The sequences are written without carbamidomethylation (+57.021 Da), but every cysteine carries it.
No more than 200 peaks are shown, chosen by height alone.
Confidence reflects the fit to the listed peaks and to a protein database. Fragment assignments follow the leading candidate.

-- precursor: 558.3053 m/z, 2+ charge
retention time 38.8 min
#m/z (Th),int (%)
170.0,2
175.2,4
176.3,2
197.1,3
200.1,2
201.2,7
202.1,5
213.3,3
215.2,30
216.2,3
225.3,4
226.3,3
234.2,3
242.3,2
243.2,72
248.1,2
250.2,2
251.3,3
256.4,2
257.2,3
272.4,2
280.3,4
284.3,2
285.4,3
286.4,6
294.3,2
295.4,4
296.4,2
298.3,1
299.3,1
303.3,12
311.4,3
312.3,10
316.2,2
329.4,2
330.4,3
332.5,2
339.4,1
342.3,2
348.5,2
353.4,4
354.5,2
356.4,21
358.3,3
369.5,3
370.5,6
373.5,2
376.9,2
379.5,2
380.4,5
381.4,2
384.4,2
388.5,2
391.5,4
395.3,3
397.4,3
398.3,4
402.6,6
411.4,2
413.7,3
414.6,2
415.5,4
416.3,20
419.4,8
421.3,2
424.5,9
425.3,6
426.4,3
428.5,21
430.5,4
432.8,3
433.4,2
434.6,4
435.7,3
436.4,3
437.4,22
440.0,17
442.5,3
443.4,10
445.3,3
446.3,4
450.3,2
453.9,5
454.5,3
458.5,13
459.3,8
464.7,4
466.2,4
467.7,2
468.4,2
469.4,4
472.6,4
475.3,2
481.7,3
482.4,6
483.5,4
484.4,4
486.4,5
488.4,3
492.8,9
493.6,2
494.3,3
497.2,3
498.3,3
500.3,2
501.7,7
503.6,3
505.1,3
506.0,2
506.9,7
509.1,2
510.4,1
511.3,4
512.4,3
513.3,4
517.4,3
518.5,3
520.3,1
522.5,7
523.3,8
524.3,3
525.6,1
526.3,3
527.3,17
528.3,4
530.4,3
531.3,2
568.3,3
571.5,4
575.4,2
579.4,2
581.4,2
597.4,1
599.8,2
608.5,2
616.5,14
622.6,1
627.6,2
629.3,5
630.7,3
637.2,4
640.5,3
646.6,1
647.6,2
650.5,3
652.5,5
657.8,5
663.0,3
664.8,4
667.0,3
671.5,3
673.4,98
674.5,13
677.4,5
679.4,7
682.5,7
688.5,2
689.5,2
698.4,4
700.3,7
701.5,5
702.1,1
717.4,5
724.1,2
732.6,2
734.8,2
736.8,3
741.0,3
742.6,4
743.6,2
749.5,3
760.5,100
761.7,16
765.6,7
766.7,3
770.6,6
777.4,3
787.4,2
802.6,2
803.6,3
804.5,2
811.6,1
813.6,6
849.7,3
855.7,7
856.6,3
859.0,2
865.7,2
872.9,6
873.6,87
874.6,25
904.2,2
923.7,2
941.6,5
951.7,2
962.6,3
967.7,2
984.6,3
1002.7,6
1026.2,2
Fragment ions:
175.2 → y1
303.3 → y2
416.3 → y3
616.5 → y5
673.4 → y6
760.5 → y7
873.6 → y8
437.4 → y8(2+)
243.2 → b2
356.4 → b3
443.4 → b4
571.5 → b6
813.6 → b8
941.6 → b9
527.3 → y4-H2O
428.5 → y8-H2O(2+)
984.6 → y9-H2O
482.4 → b5-H2O
682.5 → b7-H2O
215.2 → a2
674.5 → y6 isotope
874.6 → y8 isotope
Peptide: LELSGAELQR (confidence 0.99)
Mods: none
Monoisotopic mass: 1114.5982 Da
Mass error: -2.0 ppm
Bonds covered: 8 of 9
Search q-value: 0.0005
Order not shown by the fragments: L1-E2

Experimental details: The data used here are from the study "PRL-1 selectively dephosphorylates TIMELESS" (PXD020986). The sample was prepared from Drosophila melanogaster. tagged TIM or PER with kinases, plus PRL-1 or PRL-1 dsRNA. The sample: strain: S2; material: cells, immunoprecipitated gel band. Enzyme: trypsin. Fragmentation: CID; instrument: LTQ Orbitrap Elite. The fragment scans are low resolution (about ±0.5 m/z).